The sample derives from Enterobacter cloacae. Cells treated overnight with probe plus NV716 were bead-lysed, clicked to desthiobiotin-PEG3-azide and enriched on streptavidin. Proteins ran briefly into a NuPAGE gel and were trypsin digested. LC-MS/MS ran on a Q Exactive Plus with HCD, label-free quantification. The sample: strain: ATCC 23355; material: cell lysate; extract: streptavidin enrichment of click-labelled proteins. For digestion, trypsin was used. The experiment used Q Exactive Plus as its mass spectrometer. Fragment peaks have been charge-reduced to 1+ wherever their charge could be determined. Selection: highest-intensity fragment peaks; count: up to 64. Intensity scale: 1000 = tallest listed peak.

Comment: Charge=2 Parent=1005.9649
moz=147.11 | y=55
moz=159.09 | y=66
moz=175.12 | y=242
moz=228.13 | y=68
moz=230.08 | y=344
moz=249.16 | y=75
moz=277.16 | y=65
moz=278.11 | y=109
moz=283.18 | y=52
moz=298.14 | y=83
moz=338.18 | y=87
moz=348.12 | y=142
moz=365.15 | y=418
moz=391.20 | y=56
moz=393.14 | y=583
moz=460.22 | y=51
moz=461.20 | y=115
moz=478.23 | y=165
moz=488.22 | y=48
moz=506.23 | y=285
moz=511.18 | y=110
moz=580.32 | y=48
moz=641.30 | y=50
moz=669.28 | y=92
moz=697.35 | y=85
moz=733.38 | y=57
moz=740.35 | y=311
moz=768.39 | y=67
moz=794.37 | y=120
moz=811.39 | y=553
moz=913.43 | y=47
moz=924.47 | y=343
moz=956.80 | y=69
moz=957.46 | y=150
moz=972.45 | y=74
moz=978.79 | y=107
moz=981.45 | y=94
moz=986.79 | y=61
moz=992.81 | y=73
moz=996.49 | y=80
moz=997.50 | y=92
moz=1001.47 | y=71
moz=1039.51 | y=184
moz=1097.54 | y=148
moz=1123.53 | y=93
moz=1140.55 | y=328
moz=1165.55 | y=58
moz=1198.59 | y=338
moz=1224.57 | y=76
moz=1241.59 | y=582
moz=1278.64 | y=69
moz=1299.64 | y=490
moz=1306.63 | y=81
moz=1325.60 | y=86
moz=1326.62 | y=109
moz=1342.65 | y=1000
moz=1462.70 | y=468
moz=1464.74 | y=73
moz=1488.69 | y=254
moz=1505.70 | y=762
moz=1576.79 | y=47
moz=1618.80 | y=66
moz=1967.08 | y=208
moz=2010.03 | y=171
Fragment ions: 175.12 (y1); 338.18 (y2); 580.32 (y4); 740.35 (y5); 811.39 (y6); 924.47 (y7); 1039.51 (y8); 1140.55 (y9); 1241.59 (y10); 1342.65 (y11); 1505.70 (y12); 1618.80 (y13); 230.08 (b3); 393.14 (b4); 506.23 (b5); 669.28 (b6); 1123.53 (y9-NH3); 1224.57 (y10-NH3); 1488.69 (y12-NH3); 365.15 (a4); 478.23 (a5); 249.16 (int YL-CO); 277.16 (int YL); 278.11 (int GGY); 391.20 (int GGYL)
What it could be:
* DGGYLYTTTDIAC(+57.02)AK(+43.01)YR	90%
Modifications: carbamidomethylation on C13 and carbamylation on K15 | Matched intensity: 62% | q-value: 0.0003 | Protein: Arginine--tRNA ligase (argS, A0ABD0BUD5) | Location: 308-324 | Order not fixed by the main ion series: D1-G3, A14-K15